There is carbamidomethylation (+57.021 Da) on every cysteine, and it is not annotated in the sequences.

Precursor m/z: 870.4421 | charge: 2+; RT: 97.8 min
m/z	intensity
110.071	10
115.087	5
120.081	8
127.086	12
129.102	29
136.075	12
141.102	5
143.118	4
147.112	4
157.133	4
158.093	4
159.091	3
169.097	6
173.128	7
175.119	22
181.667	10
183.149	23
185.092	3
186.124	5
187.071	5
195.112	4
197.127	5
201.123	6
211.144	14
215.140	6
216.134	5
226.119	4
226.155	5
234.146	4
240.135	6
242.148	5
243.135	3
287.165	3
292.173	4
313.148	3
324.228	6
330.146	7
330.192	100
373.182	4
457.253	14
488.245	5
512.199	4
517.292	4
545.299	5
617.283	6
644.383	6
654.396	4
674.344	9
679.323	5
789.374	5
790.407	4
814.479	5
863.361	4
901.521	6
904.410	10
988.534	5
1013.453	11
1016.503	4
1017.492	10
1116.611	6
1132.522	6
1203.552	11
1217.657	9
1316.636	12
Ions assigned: 175.119 (y1), 545.299 (y4), 674.344 (y5), 789.374 (y6), 904.410 (y7), 1017.492 (y8), 1132.522 (y9), 1203.552 (y10), 1316.636 (y11), 158.093 (y1-NH3), 186.124 (a2)
Best candidate: NVPILADIDDEQLER, probability 0.99
Calculated mass: 1738.8737 Da
Explained intensity: 18%
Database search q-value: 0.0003
Protein match: Uncharacterized NTE family protein Rv2565 (Rv2565, P9WIY7)
Taxon: Mycobacterium tuberculosis
Residues whose order the peaks leave open: N1-I4, Q12-E14

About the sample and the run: Sample organism: Mycobacterium tuberculosis H37Rv. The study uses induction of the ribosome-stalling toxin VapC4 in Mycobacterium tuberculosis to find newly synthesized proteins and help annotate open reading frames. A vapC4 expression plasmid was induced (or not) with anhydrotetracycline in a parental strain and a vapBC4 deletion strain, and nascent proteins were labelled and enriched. Proteolytic enzyme: trypsin. The data come from Orbitrap Eclipse.